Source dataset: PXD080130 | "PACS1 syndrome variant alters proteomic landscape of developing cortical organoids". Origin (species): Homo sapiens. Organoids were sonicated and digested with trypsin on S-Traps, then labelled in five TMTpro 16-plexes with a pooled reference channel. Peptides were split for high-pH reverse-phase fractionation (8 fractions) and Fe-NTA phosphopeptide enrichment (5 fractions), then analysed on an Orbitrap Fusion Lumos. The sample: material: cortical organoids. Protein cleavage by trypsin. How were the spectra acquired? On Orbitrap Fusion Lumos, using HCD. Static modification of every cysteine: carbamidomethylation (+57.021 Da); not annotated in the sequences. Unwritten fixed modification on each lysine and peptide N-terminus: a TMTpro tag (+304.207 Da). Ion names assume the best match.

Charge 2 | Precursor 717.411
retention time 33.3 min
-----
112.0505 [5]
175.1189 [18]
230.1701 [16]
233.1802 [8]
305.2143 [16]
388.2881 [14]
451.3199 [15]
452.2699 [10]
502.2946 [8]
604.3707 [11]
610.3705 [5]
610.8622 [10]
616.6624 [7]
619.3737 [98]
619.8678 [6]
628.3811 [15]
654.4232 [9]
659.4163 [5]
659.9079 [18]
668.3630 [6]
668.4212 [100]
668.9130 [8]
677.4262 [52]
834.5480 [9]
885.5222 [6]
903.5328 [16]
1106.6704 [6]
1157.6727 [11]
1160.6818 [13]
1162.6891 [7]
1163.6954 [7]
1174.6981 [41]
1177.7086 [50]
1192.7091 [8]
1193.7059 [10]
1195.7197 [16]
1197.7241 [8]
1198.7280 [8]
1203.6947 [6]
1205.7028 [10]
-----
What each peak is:
| m/z | ion |
|---|---|
| 451.3199 | y1 |
| 834.5480 | y4 |
| 502.2946 | b3-H3PO4 |
| 885.5222 | b6-H3PO4 |
| 668.4212 | precursor-H3PO4²⁺ |
| 305.2143 | whole tag |
What it could be:
1. GGT[Phospho]LNRK: very likely, 90%
Mods: phosphorylation on T3
Elemental formula: C46[13C]14H107N14[15N]4O19P
Calculated mass: 1432.8049 Da
Intensity explained: 22%
Cleavages seen: 2 of 6
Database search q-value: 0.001
Protein: Rho GTPase-activating protein 17 (ARHGAP17, Q68EM7)
Residues: 511-517
Protein's organism: Homo sapiens